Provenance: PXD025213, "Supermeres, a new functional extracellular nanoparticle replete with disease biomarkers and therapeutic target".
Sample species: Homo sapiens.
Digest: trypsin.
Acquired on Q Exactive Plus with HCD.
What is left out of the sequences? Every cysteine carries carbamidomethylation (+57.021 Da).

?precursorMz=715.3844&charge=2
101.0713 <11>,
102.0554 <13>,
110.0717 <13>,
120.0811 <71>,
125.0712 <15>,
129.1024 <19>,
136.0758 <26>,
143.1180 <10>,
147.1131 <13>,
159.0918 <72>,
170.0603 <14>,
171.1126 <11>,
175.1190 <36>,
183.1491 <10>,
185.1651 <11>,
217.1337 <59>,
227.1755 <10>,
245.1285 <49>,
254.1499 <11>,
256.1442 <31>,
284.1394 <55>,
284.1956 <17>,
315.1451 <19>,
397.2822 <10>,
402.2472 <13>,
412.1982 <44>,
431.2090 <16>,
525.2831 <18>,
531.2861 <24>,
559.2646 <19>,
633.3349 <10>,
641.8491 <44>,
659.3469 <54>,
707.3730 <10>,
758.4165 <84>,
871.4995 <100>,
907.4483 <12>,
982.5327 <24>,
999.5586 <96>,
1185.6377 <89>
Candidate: FPWQLVQEQVR
Reliability: high
Modified residues: none
Mass error: +2.0 ppm
Share of listed intensity explained: 83%
From protein: Stromelysin-3 (MMP11, P24347)
Protein positions: 117-127
Organism: Homo sapiens
Precursor neutral mass: 1428.754 Da
Labelled peaks:
  871.4995 y7
  999.5586 y8
  1185.6377 y9
  758.4165 y6
  159.0918 imm. W
  120.0811 imm. F
  217.1337 a2
  284.1394 internal PW
  659.3469 y5
  245.1285 b2
  412.1982 internal PWQ
  641.8491 y10^2
  175.1190 y1
  256.1442 internal PW-28
  531.2861 y4
  982.5327 y8-17
  559.2646 b4
  315.1451 internal WQ
  525.2831 internal PWQL
  431.2090 b3
  402.2472 y3
  102.0554 imm. E
  101.0713 imm. Q
  633.3349 y10-17^2